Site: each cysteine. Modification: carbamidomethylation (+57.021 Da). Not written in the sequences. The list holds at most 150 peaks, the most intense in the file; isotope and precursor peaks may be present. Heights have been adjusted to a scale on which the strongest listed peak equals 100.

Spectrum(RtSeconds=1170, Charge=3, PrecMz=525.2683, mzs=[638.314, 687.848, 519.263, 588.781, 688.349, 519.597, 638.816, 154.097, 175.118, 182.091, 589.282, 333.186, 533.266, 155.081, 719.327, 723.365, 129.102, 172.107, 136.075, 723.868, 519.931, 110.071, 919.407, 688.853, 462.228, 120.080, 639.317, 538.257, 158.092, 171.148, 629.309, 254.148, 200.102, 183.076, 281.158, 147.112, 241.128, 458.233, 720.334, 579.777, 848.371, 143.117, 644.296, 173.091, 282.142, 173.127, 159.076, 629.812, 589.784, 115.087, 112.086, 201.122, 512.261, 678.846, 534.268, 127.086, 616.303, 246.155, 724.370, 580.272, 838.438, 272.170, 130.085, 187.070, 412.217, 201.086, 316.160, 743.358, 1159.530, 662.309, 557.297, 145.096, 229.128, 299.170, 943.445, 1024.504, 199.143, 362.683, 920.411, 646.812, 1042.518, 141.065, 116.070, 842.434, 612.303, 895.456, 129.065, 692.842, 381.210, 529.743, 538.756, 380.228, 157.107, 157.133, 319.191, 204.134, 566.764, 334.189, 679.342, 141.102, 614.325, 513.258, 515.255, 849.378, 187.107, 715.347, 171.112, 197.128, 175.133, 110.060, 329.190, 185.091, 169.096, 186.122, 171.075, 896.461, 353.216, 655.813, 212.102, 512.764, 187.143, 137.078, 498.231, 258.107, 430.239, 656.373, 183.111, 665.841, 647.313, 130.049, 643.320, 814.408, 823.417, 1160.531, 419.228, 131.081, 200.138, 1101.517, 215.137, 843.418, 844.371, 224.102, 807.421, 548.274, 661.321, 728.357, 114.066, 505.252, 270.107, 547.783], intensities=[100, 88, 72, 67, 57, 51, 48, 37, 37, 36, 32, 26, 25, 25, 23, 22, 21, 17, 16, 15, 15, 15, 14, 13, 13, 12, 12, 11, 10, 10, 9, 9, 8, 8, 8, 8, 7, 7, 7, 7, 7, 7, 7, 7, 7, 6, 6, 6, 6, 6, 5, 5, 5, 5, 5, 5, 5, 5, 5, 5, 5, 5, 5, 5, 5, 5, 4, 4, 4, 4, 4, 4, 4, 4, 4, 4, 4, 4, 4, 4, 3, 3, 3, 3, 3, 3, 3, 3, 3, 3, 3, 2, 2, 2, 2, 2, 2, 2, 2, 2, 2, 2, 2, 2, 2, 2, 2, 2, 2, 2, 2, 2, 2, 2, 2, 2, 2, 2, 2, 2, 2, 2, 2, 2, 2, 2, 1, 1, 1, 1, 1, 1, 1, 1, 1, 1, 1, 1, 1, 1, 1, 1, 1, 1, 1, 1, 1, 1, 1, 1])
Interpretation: QAVVTRAEGEAESAR
Confidence: almost certain
Runners-up: nothing close
Modifications: none; Calculated mass: 1572.7856 Da; Precursor mass error: -1.6 ppm; Explained intensity: 79%; Bonds covered: 14 of 14; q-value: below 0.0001; Source protein: Prohibitin (PTTT1_LOCUS23297, A0A8J9S9C4); Protein positions: 209-223; Taxon: Phaeodactylum tricornutum; Observed mass: 1572.783 Da; Residues whose order the peaks leave open: none
Interpreted peaks: 175.118: y1, 246.155: y2, 333.186: y3, 462.228: y4, 533.266: y5, 662.309: y6, 719.327: y7, 848.371: y8, 919.407: y9, 538.257: y10²⁺, 588.781: y11²⁺, 638.314: y12²⁺, 687.848: y13²⁺, 723.365: y14²⁺, 200.102: b2, 299.170: b3, 157.107: y1-H2O, 158.092: y1-NH3, 229.128: y2-NH3, 316.160: y3-NH3, 515.255: y5-H2O, 644.296: y6-H2O, 529.743: y10-NH3²⁺, 1159.530: y11-NH3, 579.777: y11-H2O²⁺, 629.309: y12-H2O²⁺, 678.846: y13-H2O²⁺, 182.091: b2-H2O, 183.076: b2-NH3, 281.158: b3-H2O, 282.142: b3-NH3, 380.228: b4-H2O, 381.210: b4-NH3, 319.191: b6-H2O²⁺, 838.438: b8-NH3, 419.228: b8-H2O²⁺, 895.456: b9-NH3, 1024.504: b10-NH3, 512.261: b10-H2O²⁺, 547.783: b11-H2O²⁺, 548.274: b11-NH3²⁺, 612.303: b12-H2O²⁺, 655.813: b13-H2O²⁺, 172.107: a2, 519.263: precursor-H2O³⁺, 131.081: int. SA-CO, 141.065: int. SA-H2O, 143.117: int. AV-CO, 159.076: int. SA, 171.112: int. AV, 171.148: int. VV-CO, 173.091: int. AE-CO, 173.127: int. VT-CO, 183.111: int. VT-H2O, 187.070: int. EG, 199.143: int. VV, 201.086: int. AE, 201.122: int. VT, 258.107: int. AEG, 329.190: int. TRA, 458.233: int. TRAE, 112.086: Imm-R-NH3, 334.189: y3 iso1, 512.764: b10-H2O²⁺ iso1, 519.597: precursor-H2O³⁺ iso1, 519.931: precursor-H2O³⁺ iso2, 534.268: y5 iso1, 538.756: y10²⁺ iso1, 589.282: y11²⁺ iso1, 589.784: y11²⁺ iso2, 629.812: y12-H2O²⁺ iso1, 638.816: y12²⁺ iso1, 639.317: y12²⁺ iso2, 679.342: y13-H2O²⁺ iso1, 688.349: y13²⁺ iso1, 688.853: y13²⁺ iso2, 720.334: y7 iso1, 723.868: y14²⁺ iso1, 724.370: y14²⁺ iso2, 849.378: y8 iso1, 896.461: b9-NH3 iso1, 920.411: y9 iso1, 1160.531: y11-NH3 iso1

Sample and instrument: Sampled organism(s): Phaeodactylum tricornutum. Experimental condition: material: cells. enzyme=trypsin. The data come from Q Exactive Plus.